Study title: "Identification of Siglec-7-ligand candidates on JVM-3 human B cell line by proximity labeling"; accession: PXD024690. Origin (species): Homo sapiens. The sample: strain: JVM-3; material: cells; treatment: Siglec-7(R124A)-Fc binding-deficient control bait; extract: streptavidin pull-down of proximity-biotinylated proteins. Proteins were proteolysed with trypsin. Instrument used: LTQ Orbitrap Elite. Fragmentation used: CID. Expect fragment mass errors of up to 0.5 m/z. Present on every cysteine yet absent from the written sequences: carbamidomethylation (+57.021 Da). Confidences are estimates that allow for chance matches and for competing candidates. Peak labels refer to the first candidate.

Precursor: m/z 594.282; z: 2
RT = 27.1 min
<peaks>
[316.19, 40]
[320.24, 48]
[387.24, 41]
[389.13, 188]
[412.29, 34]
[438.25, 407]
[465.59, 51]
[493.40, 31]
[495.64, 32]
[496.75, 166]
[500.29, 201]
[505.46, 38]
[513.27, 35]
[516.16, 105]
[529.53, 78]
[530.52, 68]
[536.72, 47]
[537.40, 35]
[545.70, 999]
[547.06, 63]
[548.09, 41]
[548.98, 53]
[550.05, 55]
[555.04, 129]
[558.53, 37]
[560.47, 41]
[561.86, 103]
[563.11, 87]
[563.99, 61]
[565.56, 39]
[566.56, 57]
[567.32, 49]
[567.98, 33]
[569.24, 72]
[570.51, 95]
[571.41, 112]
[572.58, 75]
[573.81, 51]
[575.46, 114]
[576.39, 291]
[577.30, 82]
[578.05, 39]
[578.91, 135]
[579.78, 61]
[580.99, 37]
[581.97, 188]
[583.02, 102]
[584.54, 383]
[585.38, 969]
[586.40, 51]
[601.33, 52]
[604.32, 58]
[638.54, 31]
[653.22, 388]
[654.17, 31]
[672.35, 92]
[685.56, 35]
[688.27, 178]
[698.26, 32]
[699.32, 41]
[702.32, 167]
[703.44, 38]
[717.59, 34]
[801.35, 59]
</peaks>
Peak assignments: 500.29 = y5; 601.33 = y6; 672.35 = y7; 801.35 = y8; 316.19 = b3; 387.24 = b4; 516.16 = b5; 688.27 = b7; 569.24 = b6-H2O; 585.38 = p-H2O^2
Putative IDs:
  [+27.9949]-TEGAEATPGAQK	fairly confident, 85%
Elemental formula: C48H78N14O21 | Explained intensity: 24% | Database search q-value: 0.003 | Protein match: Gamma-interferon-inducible protein 16 (IFI16, Q16666) | Taxon: Homo sapiens